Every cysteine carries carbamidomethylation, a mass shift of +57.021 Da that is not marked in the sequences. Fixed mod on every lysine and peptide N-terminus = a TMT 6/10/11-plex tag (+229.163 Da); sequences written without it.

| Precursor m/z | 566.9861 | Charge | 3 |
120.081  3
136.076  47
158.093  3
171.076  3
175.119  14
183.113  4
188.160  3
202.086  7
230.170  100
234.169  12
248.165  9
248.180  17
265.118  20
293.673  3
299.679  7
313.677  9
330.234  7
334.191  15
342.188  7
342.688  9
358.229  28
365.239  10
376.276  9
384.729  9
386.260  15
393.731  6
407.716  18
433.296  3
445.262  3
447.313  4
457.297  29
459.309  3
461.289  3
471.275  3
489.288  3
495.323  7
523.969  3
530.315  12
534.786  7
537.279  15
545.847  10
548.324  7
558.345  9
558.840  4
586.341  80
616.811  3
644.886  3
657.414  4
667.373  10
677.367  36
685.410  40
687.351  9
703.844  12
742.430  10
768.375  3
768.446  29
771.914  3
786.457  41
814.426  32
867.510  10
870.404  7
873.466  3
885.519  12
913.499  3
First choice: QVEVTVHKGDE
Certainty: 99%
Chemical formula: C68[13C]8H125N17[15N]2O24; Monoisotopic mass: 1697.9354 Da; Explained intensity: 58%; Protein match: Plectin (PLEC, Q15149); Taxon: Homo sapiens; Measured neutral mass: 1697.936 Da; Peptide ends: one end was not made by the enzyme; Order not shown by the fragments: K8-E11
Peak annotations: 677.367 [y4+], 814.426 [y5+], 407.716 [y5++], 913.499 [y6+], 358.229 [b1+], 457.297 [b2+], 586.341 [b3+], 685.410 [b4+], 786.457 [b5+], 885.519 [b6+], 768.446 [b5-H2O+], 867.510 [b6-H2O+], 330.234 [a1+], 558.345 [a3+], 657.414 [a4+], 495.323 [int(HK)], 530.315 [int(KGD)], 667.373 [int(HKGD)], 230.170 [whole tag]

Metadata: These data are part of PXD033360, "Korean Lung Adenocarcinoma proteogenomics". The biological source of the sample is Homo sapiens. Sample conditions: material: lung tissue; clinical group: never-smoker lung adenocarcinoma without EGFR or ALK alteration; extract: tryptic peptides, high-pH reversed-phase fraction, global proteome; fraction: 6. Protease for the digest: trypsin. MS2 spectra: HCD, acquired on Q Exactive.